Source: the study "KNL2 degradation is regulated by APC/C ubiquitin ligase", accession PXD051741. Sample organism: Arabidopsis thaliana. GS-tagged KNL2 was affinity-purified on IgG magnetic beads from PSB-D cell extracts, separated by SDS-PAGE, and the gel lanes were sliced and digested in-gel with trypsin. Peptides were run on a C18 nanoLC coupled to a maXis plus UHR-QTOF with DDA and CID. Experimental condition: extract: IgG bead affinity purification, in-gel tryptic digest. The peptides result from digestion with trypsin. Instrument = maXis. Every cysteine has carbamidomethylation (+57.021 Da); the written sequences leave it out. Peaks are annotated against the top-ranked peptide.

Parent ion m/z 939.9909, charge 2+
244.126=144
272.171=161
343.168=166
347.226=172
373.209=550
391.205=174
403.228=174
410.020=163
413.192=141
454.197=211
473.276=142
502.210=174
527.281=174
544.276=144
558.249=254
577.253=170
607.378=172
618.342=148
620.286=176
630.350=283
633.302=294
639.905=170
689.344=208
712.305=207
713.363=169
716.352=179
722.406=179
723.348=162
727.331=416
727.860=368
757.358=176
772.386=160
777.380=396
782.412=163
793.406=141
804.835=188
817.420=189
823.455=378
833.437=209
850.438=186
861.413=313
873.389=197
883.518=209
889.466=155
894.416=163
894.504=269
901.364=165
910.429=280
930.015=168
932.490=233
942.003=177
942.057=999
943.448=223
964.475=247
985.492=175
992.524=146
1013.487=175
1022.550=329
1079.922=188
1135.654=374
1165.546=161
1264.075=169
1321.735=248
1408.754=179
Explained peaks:
347.23	y3 +ISK
607.38	y5 +LF
722.41	y6 +D
823.46	y7 +T
894.50	y8 +A
1022.55	y9 +Q
1321.74	y12 +SVL
1408.75	y13 +S
558.25	b6
985.49	b10
454.20	b5-NH3
727.33	b8-NH3
Potential peptides:
* AGIDNSSVLQATDLFISK [99%]
Modified residues: none
Calculated mass: 1877.9735 Da
Precursor mass error: -3.3 ppm
Matched intensity: 21%
Cleavages seen: 8 of 17
Neutral mass: 1877.967 Da
Order not fixed by the main ion series: A1-N5, S7-L9, L14-F15, I16-K18